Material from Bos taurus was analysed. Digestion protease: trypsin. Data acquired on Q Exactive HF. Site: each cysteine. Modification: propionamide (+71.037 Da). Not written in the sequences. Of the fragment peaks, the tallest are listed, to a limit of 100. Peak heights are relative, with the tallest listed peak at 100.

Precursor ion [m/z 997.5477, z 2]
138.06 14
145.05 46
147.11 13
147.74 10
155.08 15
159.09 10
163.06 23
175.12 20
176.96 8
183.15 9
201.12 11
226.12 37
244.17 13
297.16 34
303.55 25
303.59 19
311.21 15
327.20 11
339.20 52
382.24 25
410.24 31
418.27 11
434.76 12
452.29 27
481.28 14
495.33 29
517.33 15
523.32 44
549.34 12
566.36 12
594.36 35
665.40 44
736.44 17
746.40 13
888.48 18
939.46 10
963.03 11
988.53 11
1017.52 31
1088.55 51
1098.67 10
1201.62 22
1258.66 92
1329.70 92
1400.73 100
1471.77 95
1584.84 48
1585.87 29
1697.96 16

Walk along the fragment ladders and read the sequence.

In neutral form, the 2+ precursor at m/z 997.5477 has a mass of 1993.081 Da.

The y ions, taken from the C-terminus, build up from water plus a proton (19.018):
y1 175.12: +156.10 = R
y? 746.40: +571.28 = a gap (residues unknown)
y? 888.48: +142.08 = possibly A + A
y? 1017.52: +129.04 = E
y? 1088.55: +71.03 = A
y? 1201.62: +113.07 = L/I
y? 1329.70: +128.08 = possibly K
y? 1400.73: +71.03 = A
y? 1471.77: +71.04 = A
y? 1584.84: +113.07 = L/I
Between the last y ion and the whole peptide (MH+): 409.25 = a gap (residues unknown)

The b series is read from the N-terminus and starts from a proton (1.007):
b? 226.12: +225.11 = a gap consistent with P + Q
b? 297.16: +71.04 = A
b? 410.24: +113.08 = L/I
b? 523.32: +113.08 = L/I
b? 594.36: +71.04 = A
b? 665.40: +71.04 = A
b? 736.44: +71.04 = A

The complement of y 1201.62 lies 57.04 from b 736.44: G

These steps get as far as <gap 225.11>ALLAAAGLAE<gap 142.08><gap 571.28>R, leaving the gaps open. Any L could be I.

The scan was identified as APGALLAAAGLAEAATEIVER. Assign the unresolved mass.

The gap of 225.11 is APG, calculated 225.111.
The gap of 142.08 is AA, calculated 142.074.
The gap of 571.28 is TEIVE, calculated 571.285.
The peptide's calculated mass is 1993.084 Da.

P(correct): 0.99
Fragment annotation:
175.12 y1
746.40 y6
888.48 y8
1017.52 y9
1088.55 y10
1201.62 y11
1258.66 y12
1329.70 y13
1400.73 y14
1471.77 y15
1584.84 y16
1697.96 y17
226.12 b3
297.16 b4
410.24 b5
523.32 b6
594.36 b7
665.40 b8
736.44 b9
382.24 a5
495.33 a6
566.36 a7
988.53 parent-H2O(2+)
155.08 internal PG
327.20 internal LAAA
339.20 internal PGAL
452.29 internal PGALL